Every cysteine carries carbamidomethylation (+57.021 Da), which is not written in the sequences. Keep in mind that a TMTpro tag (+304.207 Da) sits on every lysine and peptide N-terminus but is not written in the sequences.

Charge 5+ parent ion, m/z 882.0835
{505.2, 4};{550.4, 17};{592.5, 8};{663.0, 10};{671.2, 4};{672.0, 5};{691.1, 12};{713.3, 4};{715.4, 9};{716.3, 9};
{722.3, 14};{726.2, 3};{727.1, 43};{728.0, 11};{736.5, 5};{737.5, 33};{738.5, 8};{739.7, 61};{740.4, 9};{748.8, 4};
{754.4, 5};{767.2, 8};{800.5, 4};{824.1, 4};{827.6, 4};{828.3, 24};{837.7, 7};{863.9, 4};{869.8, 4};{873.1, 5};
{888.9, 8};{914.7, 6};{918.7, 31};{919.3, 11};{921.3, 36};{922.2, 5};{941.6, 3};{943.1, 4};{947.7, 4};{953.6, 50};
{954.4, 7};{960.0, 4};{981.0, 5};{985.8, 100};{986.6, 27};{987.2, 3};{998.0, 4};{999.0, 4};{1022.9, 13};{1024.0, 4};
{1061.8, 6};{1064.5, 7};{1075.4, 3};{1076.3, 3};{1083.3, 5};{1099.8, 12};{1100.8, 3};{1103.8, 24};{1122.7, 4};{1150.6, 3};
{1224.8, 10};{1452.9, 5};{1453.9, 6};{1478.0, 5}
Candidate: KPPPAPQQPPPPPAPHPQQHPQQHPQNQAHGK
Estimated probability: 90%
Next best: none
Mods: only the fixed ones; Elemental formula: C180[13C]21H308N54[15N]6O51; Precursor mass error: -1.5 ppm; Protein's organism: Homo sapiens; Stretches of unproven order: P2-A5, P6-Q7, P10-H16, P17-H20, P21-H24, P25-Q28, A29-K32
Peaks accounted for:
| m/z | ion |
|---|---|
| 716.3 | y4 |
| 592.5 | y8²⁺ |
| 837.7 | y12²⁺ |
| 722.3 | y16³⁺ |
| 953.6 | y23³⁺ |
| 1478.0 | y24²⁺ |
| 985.8 | y24³⁺ |
| 737.5 | b1 |
| 1099.8 | b5 |
| 550.4 | b5²⁺ |
| 663.0 | b7²⁺ |
| 1452.9 | b8 |
| 727.1 | b8²⁺ |
| 738.5 | b1 13C |
| 1100.8 | b5 13C |

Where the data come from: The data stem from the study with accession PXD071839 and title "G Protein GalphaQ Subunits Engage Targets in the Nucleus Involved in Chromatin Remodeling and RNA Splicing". Organism(s): Homo sapiens. The sample: strain: HEK293A; material: cells; extract: streptavidin pulldown of biotinylated proteins; multiplexed conditions: Galphaq(Q209L)-TurboID, Galphaq(wild type)-TurboID, TurboID-CaaX control. The digest was prepared with trypsin. Fragmentation by CID; spectra measured on Orbitrap Fusion. Fragment masses are of low resolution, good to about 0.5 m/z.